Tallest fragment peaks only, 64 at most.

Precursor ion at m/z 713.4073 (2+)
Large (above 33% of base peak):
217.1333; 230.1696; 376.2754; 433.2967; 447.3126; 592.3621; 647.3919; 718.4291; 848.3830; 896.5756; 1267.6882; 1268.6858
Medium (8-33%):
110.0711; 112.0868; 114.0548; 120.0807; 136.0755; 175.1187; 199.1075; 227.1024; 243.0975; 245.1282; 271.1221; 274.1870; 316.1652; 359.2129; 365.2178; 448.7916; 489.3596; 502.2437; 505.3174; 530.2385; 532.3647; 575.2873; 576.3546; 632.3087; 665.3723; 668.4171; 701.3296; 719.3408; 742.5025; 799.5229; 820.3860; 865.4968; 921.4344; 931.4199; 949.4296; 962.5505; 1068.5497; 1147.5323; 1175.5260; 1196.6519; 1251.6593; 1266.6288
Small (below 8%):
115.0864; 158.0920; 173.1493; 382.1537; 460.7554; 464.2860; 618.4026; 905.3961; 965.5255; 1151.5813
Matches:
1. (ac)-AEMRPGPLVGK(tmt) 0.99
Elemental formula: C60[13C]4H109N16[15N]O17S
Calculated mass: 1424.8013 Da
Precursor mass error: -0.9 ppm
Share of listed intensity explained: 33%
Cleavages seen: 8 of 10
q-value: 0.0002
Protein match: Alpha-tocopherol transfer protein (Ttpa, Q8BWP5)
Protein positions: 2-12
Taxon: Mus musculus
Matched peaks: 230.1696 (cleaved tag), 376.2754 (y1), 896.5756 (y7), 592.3621 (y9(2+)), 433.2967 (y2), 530.2385 (b4), 532.3647 (y3), 243.0975 (b2), 448.7916 (y7(2+)), 742.5025 (y5), 112.0868 (imm. R-NH3), 799.5229 (y6), 502.2437 (a4), 365.2178 (int. PGPL), 114.0548 (b1), 464.2860 (int. PGPLV)
Another precursor seems to contribute: (tmt)-ETDGSETPEPFAAEAK(tmt), charge 3, m/z 713.03; its peaks: 447.3126 (y2), 575.2873 (b3), 576.3546 (y3), 632.3087 (b4), 647.3919 (y4), 718.4291 (y5), 719.3408 (b5), 848.3830 (b6), 865.4968 (y6), 949.4296 (b7), 962.5505 (y7), 1175.5260 (b9)

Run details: Species: Mus musculus. Conditions of this sample: strain: C57BL/6N; sex: male and female mixed in TMT set. Digestion: trypsin. Tandem mass spectra were obtained on Orbitrap Exploris 240 by means of HCD fragmentation.